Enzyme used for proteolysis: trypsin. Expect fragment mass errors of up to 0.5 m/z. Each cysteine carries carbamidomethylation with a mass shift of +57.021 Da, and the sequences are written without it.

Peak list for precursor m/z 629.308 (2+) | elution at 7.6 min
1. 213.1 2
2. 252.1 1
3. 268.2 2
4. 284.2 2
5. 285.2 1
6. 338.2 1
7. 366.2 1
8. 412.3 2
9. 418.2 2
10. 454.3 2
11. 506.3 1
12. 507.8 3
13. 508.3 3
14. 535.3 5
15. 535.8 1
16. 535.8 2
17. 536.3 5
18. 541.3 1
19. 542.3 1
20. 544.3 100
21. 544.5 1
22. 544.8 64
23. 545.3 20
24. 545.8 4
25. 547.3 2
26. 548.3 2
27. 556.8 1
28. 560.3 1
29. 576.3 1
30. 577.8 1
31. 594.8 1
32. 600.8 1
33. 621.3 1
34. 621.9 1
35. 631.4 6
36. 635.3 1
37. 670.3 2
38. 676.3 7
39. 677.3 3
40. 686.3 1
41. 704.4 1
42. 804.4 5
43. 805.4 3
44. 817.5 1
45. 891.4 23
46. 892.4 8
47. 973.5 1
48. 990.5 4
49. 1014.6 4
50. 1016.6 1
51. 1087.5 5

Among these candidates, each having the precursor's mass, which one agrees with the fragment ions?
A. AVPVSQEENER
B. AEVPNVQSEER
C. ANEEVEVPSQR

Candidate A: AVPVSQEENER.

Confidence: very high
Assigned peaks: 544.3: y9^2, 891.4: y7, 892.4: y7 iso1, 676.3: y5, 1087.5: y9, 535.3: y9-H2O^2, 804.4: y6, 990.5: y8, 805.4: y6 iso1, 677.3: y5 iso1, 268.2: b3, 454.3: b5